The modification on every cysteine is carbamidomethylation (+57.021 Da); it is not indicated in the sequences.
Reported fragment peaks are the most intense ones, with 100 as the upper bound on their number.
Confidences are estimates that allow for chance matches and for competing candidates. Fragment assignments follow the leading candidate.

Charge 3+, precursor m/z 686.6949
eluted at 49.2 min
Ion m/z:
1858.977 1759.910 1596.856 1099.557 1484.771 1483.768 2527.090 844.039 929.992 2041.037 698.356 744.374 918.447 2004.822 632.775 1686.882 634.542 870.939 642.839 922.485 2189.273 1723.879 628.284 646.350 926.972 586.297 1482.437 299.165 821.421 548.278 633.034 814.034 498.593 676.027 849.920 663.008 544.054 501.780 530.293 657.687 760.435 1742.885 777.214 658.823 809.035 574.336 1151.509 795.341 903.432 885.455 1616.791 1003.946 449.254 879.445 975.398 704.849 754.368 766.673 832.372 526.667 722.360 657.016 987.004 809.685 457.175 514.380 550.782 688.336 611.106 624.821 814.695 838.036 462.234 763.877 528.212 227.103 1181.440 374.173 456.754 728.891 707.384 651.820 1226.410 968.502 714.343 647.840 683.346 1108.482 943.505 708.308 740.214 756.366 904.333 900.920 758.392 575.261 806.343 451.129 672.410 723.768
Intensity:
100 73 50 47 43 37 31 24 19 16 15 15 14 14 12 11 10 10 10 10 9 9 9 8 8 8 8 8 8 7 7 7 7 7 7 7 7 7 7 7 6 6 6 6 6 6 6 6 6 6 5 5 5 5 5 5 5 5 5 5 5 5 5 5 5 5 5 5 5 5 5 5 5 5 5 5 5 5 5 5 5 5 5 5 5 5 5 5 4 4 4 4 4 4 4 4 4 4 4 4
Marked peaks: 1099.557 y10, 642.839 y12 2+ +GK, 1483.768 y14 +AQ, 1596.856 y15 +L, 1759.910 y16 +Y, 1858.977 y17 +V, 929.992 y17 2+, 462.234 b4, 646.350 b6 +LA, 1484.771 b14, 698.356 y13-NH3 2+, 1742.885 y16-NH3, 227.103 int PE
Top hit: AQVYLAQGKPEEGLAELNK (good)
Molecular formula: C91H148N24O30
Calculated mass: 2057.0793 Da
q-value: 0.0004
Neutral mass: 2057.063 Da
Order not shown by the fragments: A1-Q2, G8-K9, P10-L14, A15-K19

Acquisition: enzyme=trypsin. Spectrometer: timsTOF Pro.